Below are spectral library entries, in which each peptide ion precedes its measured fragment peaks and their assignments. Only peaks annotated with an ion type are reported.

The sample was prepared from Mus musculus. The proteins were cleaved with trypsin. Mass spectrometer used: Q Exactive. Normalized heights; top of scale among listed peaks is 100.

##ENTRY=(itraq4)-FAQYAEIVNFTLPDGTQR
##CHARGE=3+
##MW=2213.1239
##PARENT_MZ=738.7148
101.071 [2] (Q immonium)
102.055 [3] (E immonium)
120.081 [20] (F immonium)
136.076 [10] (Y immonium)
145.109 [5] (cleaved tag)
158.092 [3] (y1-NH3)
175.119 [16] (y1)
187.144 [2] (int. TL-CO)
197.129 [2] (int. TL-H2O)
201.087 [4] (int. AE)
213.087 [2] (int. PD)
214.119 [6] (int. VN)
215.139 [2] (int. TL)
234.124 [5] (int. NF-CO)
262.118 [6] (int. NF)
264.183 [2] (a1)
270.108 [2] (int. PDG)
286.151 [4] (y2-NH3)
292.178 [6] (b1)
303.177 [3] (y2)
327.202 [2] (int. IVN)
337.167 [7] (y6(2+))
346.138 [2] (int. YAE-H2O)
361.186 [2] (int. VNF)
363.166 [3] (int. AQY)
363.215 [5] (b2)
364.148 [2] (int. YAE)
371.155 [2] (int. PDGT)
443.236 [3] (y4-H2O)
444.219 [3] (y4-NH3)
461.246 [62] (y4)
463.279 [7] (a3)
491.274 [38] (b3)
499.215 [2] (int. PDGTQ)
559.247 [2] (y5-NH3)
576.274 [9] (y5)
626.342 [10] (a4)
654.337 [41] (b4)
656.298 [9] (y6-NH3)
673.326 [71] (y6)
697.380 [2] (a5)
708.346 [2] (b5-NH3)
725.374 [36] (b5)
769.387 [2] (y7-NH3)
786.411 [16] (y7)
826.422 [7] (a6)
837.393 [2] (b6-NH3)
854.417 [100] (b6)
887.458 [25] (y8)
939.509 [3] (a7)
967.501 [26] (b7)
1034.526 [9] (y9)
1066.571 [5] (b8)
1130.557 [2] (y10-H2O)
1131.547 [3] (y10-NH3)
1148.568 [12] (y10)
1180.613 [2] (b9)
1247.639 [3] (y11)
Confidence: 0.99

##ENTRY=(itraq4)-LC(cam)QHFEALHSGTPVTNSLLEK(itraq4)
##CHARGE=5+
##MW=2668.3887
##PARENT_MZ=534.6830
102.055 [13] (E immonium)
110.071 [24] (H immonium)
120.081 [11] (F immonium)
145.109 [23] (cleaved tag)
169.134 [12] (int. PV-CO)
184.072 [6] (int. NS-H2O)
197.129 [6] (int. PV)
202.082 [3] (int. NS)
216.098 [6] (int. TN)
230.198 [6] (a1)
258.193 [17] (b1)
280.165 [9] (int. TPV-H2O)
291.215 [100] (y1)
298.176 [3] (int. TPV)
342.174 [9] (b4(2+))
402.247 [27] (y2-H2O)
415.709 [5] (b5(2+))
418.222 [4] (b2)
420.258 [52] (y2)
427.550 [4] (b9(3+))
456.560 [3] (b10(3+))
475.567 [7] (b11(3+))
480.230 [11] (b6(2+))
509.250 [16] (b12(3+))
515.749 [24] (b7(2+))
541.601 [4] (b13(3+))
546.283 [8] (b3)
572.291 [5] (b8(2+))
640.821 [11] (b9(2+))
646.426 [5] (y4)
675.332 [4] (b17(3+))
683.343 [11] (b4)
703.843 [5] (b11-H2O(2+))
712.848 [7] (b11(2+))
754.367 [35] (b12-H2O(2+))
763.371 [17] (b12(2+))
861.432 [6] (b14(2+))
902.951 [5] (b15-H2O(2+))
959.454 [6] (b6)
1030.492 [9] (b7)
1143.577 [12] (b8)
Confidence: 0.99

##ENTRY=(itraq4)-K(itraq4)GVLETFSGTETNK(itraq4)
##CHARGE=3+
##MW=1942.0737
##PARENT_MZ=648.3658
120.081 [28] (F immonium)
145.108 [23] (cleaved tag)
273.204 [18] (y1-H2O)
287.201 [21] (b3(2+))
291.215 [100] (y1)
343.744 [15] (b4(2+))
388.232 [4] (y2-NH3)
405.258 [14] (y2)
408.265 [30] (b5(2+))
449.784 [26] (b6-H2O(2+))
458.789 [18] (b6(2+))
474.328 [3] (b2)
506.306 [22] (y3)
545.402 [11] (a3)
566.834 [4] (b8-H2O(2+))
573.397 [15] (b3)
617.338 [6] (y4-H2O)
635.349 [10] (y4)
658.486 [4] (a4)
686.483 [9] (b4)
736.395 [6] (y5)
776.393 [8] (y6-NH3)
793.420 [13] (y6)
815.524 [14] (b5)
862.440 [4] (y7-H2O)
880.452 [15] (y7)
898.561 [11] (b6-H2O)
916.573 [5] (b6)
1027.517 [4] (y8)
Confidence: 0.99